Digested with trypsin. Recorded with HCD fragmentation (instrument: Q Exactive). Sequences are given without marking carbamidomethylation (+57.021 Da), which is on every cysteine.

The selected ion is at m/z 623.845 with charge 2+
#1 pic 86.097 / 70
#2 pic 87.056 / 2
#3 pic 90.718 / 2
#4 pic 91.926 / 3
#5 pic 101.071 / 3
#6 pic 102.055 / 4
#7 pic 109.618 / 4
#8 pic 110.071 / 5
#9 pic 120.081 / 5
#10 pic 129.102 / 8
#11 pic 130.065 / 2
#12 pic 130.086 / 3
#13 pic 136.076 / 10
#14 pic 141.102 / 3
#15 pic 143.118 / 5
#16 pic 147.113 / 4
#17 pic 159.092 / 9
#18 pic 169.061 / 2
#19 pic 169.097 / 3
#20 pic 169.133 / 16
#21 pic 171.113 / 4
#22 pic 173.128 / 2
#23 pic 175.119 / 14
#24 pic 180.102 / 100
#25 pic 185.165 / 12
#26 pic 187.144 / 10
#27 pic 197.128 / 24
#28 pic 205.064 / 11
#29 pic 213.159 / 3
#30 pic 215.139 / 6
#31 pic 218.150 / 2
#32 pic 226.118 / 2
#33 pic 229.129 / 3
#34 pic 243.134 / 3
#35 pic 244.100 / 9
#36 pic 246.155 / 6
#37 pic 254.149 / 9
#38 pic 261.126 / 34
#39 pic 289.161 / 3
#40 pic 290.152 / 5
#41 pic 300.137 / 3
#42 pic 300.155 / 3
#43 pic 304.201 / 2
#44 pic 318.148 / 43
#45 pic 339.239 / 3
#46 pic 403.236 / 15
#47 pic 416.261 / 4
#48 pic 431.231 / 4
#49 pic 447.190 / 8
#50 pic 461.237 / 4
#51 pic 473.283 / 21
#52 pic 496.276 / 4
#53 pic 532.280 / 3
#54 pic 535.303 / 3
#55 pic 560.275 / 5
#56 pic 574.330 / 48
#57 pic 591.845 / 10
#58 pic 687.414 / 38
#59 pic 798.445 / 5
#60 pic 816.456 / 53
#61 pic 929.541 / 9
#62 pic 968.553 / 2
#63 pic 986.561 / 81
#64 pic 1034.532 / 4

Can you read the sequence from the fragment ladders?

A precursor at m/z 623.845 with charge 2+ means a neutral mass of 1245.675 Da.

y ions, from the C-terminus, starting at water plus a proton (19.018):
y1 175.119: +156.101 = R
y2 246.155: +71.036 = A
y4 416.261: +170.106 = a gap that may be A + V, or G + L/I (this step gives no order)
y5 473.283: +57.022 = G
y6 574.330: +101.047 = T
y7 687.414: +113.084 = L/I
y8 816.456: +129.042 = E
y9 929.541: +113.085 = L/I
y10 986.561: +57.020 = G
MH+ - last y ion: 260.12 = a gap that may be L/I + M(+15.99), or P + Y (this step gives no order)

b ladder as read from the N-terminus, with a proton (1.007) as the base:
b2 261.126: +260.119 = a gap that may be L/I + M(+15.99), or P + Y (this step gives no order)
b3 318.148: +57.022 = G
b4 431.231: +113.083 = L/I
b5 560.275: +129.044 = E

What the steps support is (260.119 Da)GLELTG(170.106 Da)AR; they leave the rest open. Leu and Ile weigh the same, so both are written L.

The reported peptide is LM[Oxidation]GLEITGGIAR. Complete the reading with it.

- LM[Oxidation]: calculated 260.119, observed 260.119
- GI: calculated 170.106, observed 170.106
The peptide's calculated mass is 1245.675 Da.

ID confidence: 99%
Peak labels: 86.097 is L/I immonium; 102.055 is E immonium; 143.118 is int GL-CO; 171.113 is int GL; 175.119 is y1+; 187.144 is int IT-CO; 197.128 is b2-CH4SO+; 205.064 is int M[Oxidation]G; 215.139 is int IT; 229.129 is y2-NH3+; 243.134 is int LE; 246.155 is y2+; 254.149 is b3-CH4SO+; 261.126 is b2+; 290.152 is a3+; 300.137 is b3-H2O+; 300.155 is int GLE; 318.148 is b3+; 403.236 is a4+; 416.261 is y4+; 431.231 is b4+; 447.190 is int M[Oxidation]GLE; 473.283 is y5+; 496.276 is b5-CH4SO+; 532.280 is a5+; 560.275 is b5+; 574.330 is y6+; 591.845 is parent-CH4SO++; 687.414 is y7+; 798.445 is y8-H2O+; 816.456 is y8+; 929.541 is y9+; 968.553 is y10-H2O+; 986.561 is y10+